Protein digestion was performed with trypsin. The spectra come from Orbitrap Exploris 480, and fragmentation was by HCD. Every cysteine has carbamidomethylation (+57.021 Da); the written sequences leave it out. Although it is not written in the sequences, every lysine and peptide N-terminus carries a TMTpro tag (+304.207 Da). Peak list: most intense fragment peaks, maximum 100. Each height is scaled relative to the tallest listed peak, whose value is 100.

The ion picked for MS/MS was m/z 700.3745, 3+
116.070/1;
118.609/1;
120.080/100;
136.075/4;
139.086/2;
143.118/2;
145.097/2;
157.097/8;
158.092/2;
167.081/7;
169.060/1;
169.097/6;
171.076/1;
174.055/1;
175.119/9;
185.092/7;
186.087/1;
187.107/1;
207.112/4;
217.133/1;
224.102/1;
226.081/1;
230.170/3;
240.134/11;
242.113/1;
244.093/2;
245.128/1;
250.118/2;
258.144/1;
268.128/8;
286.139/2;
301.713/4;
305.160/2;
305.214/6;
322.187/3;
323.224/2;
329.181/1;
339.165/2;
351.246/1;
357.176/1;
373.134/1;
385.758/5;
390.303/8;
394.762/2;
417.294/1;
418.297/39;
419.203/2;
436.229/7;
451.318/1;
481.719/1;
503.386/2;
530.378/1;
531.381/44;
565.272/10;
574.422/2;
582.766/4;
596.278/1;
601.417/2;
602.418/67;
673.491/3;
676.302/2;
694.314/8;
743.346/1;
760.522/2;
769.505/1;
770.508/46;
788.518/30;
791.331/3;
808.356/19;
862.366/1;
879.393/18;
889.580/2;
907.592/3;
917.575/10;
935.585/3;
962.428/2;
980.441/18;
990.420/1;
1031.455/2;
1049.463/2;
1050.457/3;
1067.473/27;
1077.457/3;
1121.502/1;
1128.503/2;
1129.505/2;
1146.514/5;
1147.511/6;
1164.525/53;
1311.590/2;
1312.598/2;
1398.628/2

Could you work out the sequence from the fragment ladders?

Converting the precursor at m/z 700.3745 (3+) to neutral mass gives 2098.102 Da.

The y ladder begins at 19.018 (water plus a proton) and is read from the C-terminus:
y1 175.119: +156.101 = R
y2 322.187: +147.068 = F
y3 436.229: +114.042 = N
y4 565.272: +129.043 = E
y5 694.314: +129.042 = E
y6 808.356: +114.042 = N
y7 879.393: +71.037 = A
y8 980.441: +101.048 = T
y9 1067.473: +87.032 = S
y10 1164.525: +97.052 = P
y11 1311.590: +147.065 = F
y12 1398.628: +87.038 = S
The last y ion falls 700.48 short of MH+, which corresponds to a stretch of undetermined residues

b ions in order from the N-terminus, measured from a proton (1.007):
b1 418.297: +417.290 = L/I with the terminal +304.21
b2 531.381: +113.084 = L/I
b3 602.418: +71.037 = A
b5 788.518: +186.100 = possibly S + V
b6 935.585: +147.067 = F

Between the cleavages of b 602.418 and y 1398.628, by the precursor mass: 99.07 = V

The matched peptide is IIAVSFPSTANEENFR, calculated mass 2098.102 Da. Telling L from I takes more than these masses.

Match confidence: almost certain
Marked peaks: y(1) +R 175.119; y(2) +F 322.187; y(3) +N 436.229; y(4) +E 565.272; y(5) +E 694.314; y(6) +N 808.356; y(7) +A 879.393; y(8) +T 980.441; y(9) +S 1067.473; y(10) +P 1164.525; y(10)²⁺ 582.766; y(11) +F 1311.590; y(12) +S 1398.628; b(1) +I 418.297; b(2) +I 531.381; b(3) +A 602.418; b(5) +VS 788.518; b(6) +F 935.585; y(1)-NH3 158.092; y(2)-NH3 305.160; y(3)-NH3 419.203; y(5)-H2O 676.302; y(6)-NH3 791.331; y(7)-NH3 862.366; y(8)-H2O 962.428; y(8)-H2O²⁺ 481.719; y(9)-H2O 1049.463; y(10)-H2O 1146.514; b(5)-H2O 770.508; b(6)-H2O 917.575; a(1) 390.303; a(2) 503.386; a(3) 574.422; a(5) 760.522; a(6) 907.592; int. PS-CO 157.097; int. PS-H2O 167.081; int. VS-H2O 169.097; int. PS 185.092; int. AN 186.087; int. VS 187.107; int. FP-CO 217.133; int. NE-H2O 226.081; int. AVS-H2O 240.134; int. NE 244.093; int. FP 245.128; int. AVS 258.144; int. PST-H2O 268.128; int. PST 286.139; int. PSTA 357.176; int. NEE 373.134; imm(F) 120.080; whole tag 305.214; y(10)-H2O isotope 1147.511; y(11) isotope 1312.598